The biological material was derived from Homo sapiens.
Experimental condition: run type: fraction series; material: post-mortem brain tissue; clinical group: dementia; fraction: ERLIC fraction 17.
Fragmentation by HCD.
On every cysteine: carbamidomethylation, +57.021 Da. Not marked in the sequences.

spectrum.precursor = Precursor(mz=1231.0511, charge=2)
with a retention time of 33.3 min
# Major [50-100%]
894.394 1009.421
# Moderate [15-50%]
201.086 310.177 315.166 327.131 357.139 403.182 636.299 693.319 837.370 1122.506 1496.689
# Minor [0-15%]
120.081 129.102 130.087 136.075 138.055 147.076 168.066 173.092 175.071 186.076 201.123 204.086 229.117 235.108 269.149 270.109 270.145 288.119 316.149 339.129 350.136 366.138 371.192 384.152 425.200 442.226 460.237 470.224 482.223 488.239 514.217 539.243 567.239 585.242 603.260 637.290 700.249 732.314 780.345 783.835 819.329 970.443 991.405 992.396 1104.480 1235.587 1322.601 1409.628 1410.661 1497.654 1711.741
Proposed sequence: AESSLDFSQSSSLLN(+0.98)GGSGPGGDYK, 0.99
Theoretical neutral mass: 2460.0929 Da
Bonds covered: 18 of 24
Source protein: Neurofilament medium polypeptide (NEFM, P07197)
Observed mass: 2460.088 Da
Peak assignments: 120.081 [F immonium], 129.102 [y(1)-H2O], 130.087 [y(1)-NH3], 136.075 [Y immonium], 147.076 [int(SS-CO)], 173.092 [a(2)], 175.071 [int(SS)], 201.086 [b(2)], 201.123 [int(SL)], 229.117 [int(LD)], 235.108 [int(FS)], 270.109 [b(3)-H2O], 288.119 [b(3)], 310.177 [y(2)], 316.149 [int(SLD)], 327.131 [int(PGGD)], 350.136 [int(DFS)], 357.139 [b(4)-H2O], 403.182 [int(SSLD)], 425.200 [y(3)], 460.237 [a(5)], 470.224 [b(5)-H2O], 482.223 [y(4)], 488.239 [b(5)], 539.243 [y(5)], 585.242 [b(6)-H2O], 603.260 [b(6)], 636.299 [y(6)], 693.319 [y(7)], 732.314 [b(7)-H2O], 780.345 [y(8)], 837.370 [b(8)], 894.394 [y(10)], 991.405 [y(11)-H2O], 992.396 [y(11)-NH3], 1009.421 [y(11)], 1104.480 [y(12)-H2O], 1122.506 [y(12)], 1235.587 [y(13)], 1322.601 [y(14)], 1496.689 [y(16)]